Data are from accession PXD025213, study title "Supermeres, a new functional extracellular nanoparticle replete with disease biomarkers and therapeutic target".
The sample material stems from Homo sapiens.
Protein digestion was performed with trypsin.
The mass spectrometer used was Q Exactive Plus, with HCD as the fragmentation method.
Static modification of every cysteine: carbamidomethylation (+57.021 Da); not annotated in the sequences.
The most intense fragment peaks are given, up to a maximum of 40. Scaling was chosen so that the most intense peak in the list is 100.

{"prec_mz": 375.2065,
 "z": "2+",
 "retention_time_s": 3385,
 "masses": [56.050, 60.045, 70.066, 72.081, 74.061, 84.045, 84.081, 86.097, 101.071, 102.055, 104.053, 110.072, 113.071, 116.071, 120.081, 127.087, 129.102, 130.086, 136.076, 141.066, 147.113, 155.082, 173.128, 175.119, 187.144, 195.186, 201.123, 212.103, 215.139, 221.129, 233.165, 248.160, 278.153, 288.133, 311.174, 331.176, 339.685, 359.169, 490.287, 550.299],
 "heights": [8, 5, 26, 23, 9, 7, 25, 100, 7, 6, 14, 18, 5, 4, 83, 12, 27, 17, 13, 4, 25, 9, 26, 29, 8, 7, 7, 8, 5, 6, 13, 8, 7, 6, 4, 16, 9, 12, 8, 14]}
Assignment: [+26.0157]-AGGFLMK, 85%
PTMs: an acetaldehyde adduct on the N-terminus | Theoretical neutral mass: 748.3942 Da | Source protein: Phosphoglycerate kinase 1 (PGK1, P00558) | Protein's organism: Homo sapiens | Observed mass: 748.398 Da
Identified fragments:
a1	70.066
imm. K-NH3	84.081
imm. L/I	86.097
imm. M	104.053
imm. F	120.081
a2	127.087
y1-H2O	129.102
y1-NH3	130.086
y1	147.113
b2	155.082
b3	212.103
y2	278.153
a4	331.176
b4	359.169